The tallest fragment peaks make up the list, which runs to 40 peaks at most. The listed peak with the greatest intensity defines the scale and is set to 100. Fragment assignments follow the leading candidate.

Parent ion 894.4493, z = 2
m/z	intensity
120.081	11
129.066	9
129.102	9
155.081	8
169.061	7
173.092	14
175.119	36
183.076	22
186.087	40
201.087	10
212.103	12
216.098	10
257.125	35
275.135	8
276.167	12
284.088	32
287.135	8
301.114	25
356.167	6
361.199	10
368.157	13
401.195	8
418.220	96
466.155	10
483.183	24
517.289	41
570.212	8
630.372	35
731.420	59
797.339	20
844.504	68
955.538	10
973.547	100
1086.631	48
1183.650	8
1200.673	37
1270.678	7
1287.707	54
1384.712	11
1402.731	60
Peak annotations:
ion	m/z
y1+	175.12
y2+	361.20
y3+	418.22
y4+	517.29
y5+	630.37
y6+	731.42
y7+	844.50
y8+	973.55
y9+	1086.63
y10+	1200.67
y11+	1287.71
y12+	1402.73
b2+	201.09
y3-NH3+	401.20
y8-H2O+	955.54
y10-NH3+	1183.65
y11-NH3+	1270.68
y12-H2O+	1384.71
b2-H2O+	183.08
b4-H2O+	368.16
b5-H2O+	483.18
b6-H2O+	570.21
b8-H2O+	797.34
a2+	173.09
internal AG	129.07
internal GQ	186.09
internal AGQ	257.13
internal GQD	301.11
Rank 1: EAGQDSNLELTLVGWR
Probability: 0.99
Modified residues: none
Elemental formula: C77H122N22O27
Error: -0.5 ppm
Intensity explained: 87%
Backbone bonds with an ion: 13 of 15
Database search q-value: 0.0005
Protein's organism: Spodoptera frugiperda
Order not fixed by the main ion series: E1-A2, G3-Q4

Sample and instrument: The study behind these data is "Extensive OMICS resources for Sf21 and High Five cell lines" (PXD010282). Species listed for the study: Spodoptera frugiperda and Trichoplusia ni. Digest: trypsin. Fragment m/z values are singly charged equivalents where a charge could be assigned, and as recorded otherwise.